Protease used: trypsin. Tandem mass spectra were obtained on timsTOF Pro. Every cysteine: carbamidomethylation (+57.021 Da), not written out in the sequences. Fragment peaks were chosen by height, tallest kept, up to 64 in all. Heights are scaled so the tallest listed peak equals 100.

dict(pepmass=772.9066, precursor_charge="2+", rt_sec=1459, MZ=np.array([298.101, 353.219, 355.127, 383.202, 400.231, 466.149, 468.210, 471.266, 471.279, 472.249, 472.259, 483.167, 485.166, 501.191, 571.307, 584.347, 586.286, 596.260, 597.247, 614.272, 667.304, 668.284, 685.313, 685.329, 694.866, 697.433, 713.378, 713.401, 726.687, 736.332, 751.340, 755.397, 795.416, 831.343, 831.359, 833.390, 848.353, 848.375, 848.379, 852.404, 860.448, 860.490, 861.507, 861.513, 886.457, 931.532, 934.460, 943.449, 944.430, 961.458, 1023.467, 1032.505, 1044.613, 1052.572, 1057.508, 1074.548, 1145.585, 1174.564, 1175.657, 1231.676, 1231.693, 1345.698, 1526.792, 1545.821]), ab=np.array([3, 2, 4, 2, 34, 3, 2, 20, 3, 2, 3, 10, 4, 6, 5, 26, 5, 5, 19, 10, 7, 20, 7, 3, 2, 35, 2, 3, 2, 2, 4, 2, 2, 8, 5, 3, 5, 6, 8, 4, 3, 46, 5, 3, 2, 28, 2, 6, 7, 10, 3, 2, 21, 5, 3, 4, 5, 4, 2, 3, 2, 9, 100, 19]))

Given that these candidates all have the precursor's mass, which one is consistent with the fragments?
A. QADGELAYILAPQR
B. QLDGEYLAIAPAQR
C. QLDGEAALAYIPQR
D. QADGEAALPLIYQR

Candidate A, QADGELAYILAPQR. Matches among the b and y ions: 15 for A, 2 for B, 7 for C and 3 for D.

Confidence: very high
Assigned peaks:
860.490	y7
697.433	y6
400.231	y3
931.532	y8
584.347	y5
1044.613	y9
471.266	y4
668.284	b7-NH3
597.247	b6-NH3
961.458	b9
614.272	b6
1345.698	y12
848.379	b8
685.313	b7
944.430	b9-NH3
667.304	b7-H2O
501.191	b5
943.449	b9-H2O
831.359	b8-NH3
1145.585	b11
596.260	b6-H2O
355.127	b4-NH3
1074.548	b10
298.101	b3-NH3
1057.508	b10-NH3
383.202	y3-NH3